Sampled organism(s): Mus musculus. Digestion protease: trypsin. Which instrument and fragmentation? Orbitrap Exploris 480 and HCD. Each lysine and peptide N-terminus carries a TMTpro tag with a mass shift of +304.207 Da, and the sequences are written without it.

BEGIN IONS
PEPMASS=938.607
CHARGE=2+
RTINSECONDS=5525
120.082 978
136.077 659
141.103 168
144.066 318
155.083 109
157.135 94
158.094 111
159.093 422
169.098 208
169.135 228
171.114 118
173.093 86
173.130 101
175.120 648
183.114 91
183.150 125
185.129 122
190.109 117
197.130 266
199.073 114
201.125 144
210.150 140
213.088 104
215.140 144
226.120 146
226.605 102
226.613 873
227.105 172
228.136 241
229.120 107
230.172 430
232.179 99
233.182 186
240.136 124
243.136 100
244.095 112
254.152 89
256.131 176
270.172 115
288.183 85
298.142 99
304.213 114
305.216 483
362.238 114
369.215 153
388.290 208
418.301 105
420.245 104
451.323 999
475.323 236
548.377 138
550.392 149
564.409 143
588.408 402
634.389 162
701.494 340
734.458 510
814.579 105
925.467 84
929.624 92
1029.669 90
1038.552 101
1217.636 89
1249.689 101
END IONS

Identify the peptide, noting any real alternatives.
1) GLLIINTLPWK (confidence 99%)

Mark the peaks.
451.32 [y1], 734.46 [y3], 305.22 [whole tag], 159.09 [imm(W)], 588.41 [b3], 701.49 [b4], 475.32 [b2], 362.24 [b1], 814.58 [b5], 1029.67 [b7]

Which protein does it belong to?
Alpha-mannosidase 2C1 (Man2c1, Q91W89), residues 622 to 632.